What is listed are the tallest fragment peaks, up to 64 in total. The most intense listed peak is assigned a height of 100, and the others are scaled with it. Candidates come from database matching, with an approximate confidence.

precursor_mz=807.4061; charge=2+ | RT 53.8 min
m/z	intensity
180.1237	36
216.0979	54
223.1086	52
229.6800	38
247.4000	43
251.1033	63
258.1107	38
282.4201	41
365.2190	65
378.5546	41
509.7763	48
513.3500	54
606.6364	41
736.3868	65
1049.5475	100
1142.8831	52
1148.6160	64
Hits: {"YSSGAVEALIEEFAK": 0.90}
Modifications: none | Error: -0.5 ppm | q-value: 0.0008 | Protein: Recombination protein RecR (recR, Q8KE84) | Neutral mass: 1612.798 Da | Residues whose order the peaks leave open: Y1-S2, S3-A5, E7-L9, I10-E12, F13-K15
Matched peaks: internal SGA = 216.0979 | a2 = 223.1086 | b2 = 251.1033 | y3 = 365.2190 | y6 = 736.3868 | y9 = 1049.5475 | y10 = 1148.6160

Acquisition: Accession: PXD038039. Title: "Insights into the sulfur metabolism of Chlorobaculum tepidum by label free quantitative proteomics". Sample: Chlorobaculum tepidum TLS. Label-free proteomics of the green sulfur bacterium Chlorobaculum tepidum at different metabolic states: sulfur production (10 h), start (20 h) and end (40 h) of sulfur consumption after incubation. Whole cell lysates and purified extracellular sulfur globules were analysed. Sample details: material: extracellular sulfur globules; time: 40 hours post incubation. Digest: trypsin. Fragmentation = HCD.